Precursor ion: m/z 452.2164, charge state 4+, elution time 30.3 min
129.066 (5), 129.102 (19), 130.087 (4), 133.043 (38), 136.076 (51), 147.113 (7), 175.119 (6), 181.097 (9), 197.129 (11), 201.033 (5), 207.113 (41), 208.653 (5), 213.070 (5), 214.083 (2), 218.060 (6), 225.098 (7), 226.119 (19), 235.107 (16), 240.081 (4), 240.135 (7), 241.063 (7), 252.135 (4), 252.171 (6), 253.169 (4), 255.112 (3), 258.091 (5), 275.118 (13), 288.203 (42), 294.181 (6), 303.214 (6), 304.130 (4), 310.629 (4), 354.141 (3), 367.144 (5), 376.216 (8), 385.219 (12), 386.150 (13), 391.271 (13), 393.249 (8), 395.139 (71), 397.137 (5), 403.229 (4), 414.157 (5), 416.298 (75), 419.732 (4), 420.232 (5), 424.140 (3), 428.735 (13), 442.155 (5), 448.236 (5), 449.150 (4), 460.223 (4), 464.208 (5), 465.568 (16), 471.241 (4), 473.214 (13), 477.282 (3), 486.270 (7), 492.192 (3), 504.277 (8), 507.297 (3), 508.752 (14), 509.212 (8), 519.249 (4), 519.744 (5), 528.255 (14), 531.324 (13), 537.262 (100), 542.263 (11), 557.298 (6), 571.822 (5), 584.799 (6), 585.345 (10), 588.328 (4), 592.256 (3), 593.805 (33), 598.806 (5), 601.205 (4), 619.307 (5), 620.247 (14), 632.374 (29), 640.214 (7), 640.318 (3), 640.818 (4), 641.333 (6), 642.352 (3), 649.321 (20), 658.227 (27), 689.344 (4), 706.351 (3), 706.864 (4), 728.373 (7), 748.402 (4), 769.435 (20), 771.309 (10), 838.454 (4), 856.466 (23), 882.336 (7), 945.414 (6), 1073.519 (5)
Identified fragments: 537.262 [y_9++], 416.298 [y_3], 395.139 [b_3], 136.076 [Y immonium], 207.113 [a_2], 133.043 [C(cam) immonium], 593.805 [y_10++], 632.374 [y_5], 856.466 [y_7], 769.435 [y_6], 649.321 [y_11-NH3++], 129.102 [y_1-H2O], 226.119 [internal PQ], 235.107 [b_2], 620.247 [b_5], 508.752 [y_8++], 528.255 [y_9-H2O++], 531.324 [y_4], 428.735 [y_7++], 386.150 [internal C[+57.0215]PQ], 385.219 [y_6++], 376.216 [y_6-H2O++], 225.098 [internal SH], 147.113 [y_1], 486.270 [internal TDIR], 303.214 [y_2], 584.799 [y_10-H2O++], 218.060 [internal GC[+57.0215]], 258.091 [internal C[+57.0215]P], 1073.519 [y_9], 367.144 [a_3], 208.653 [y_3++], 838.454 [y_7-H2O], 419.732 [y_7-H2O++], 471.241 [y_12+++], 130.087 [y_1-NH3], 592.256 [a_5], 354.141 [internal HTD], 706.351 [y_12++], 492.192 [b_4]
Peptide: AYC[+57.0215]PQIGC[+57.0215]SHTDIRK (confidence 99%)
Error: +0.9 ppm | Backbone bonds with an ion: 13 of 14 | Organism: Homo sapiens | Observed mass: 1804.836 Da

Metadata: The analysed material came from Homo sapiens. Sample conditions: strain: U2OS; treatment: hydroxyurea; time: 24 h; extract: His10-SUMO-2 conjugate purification (denaturing). The peptides result from digestion with trypsin. Fragmented by HCD.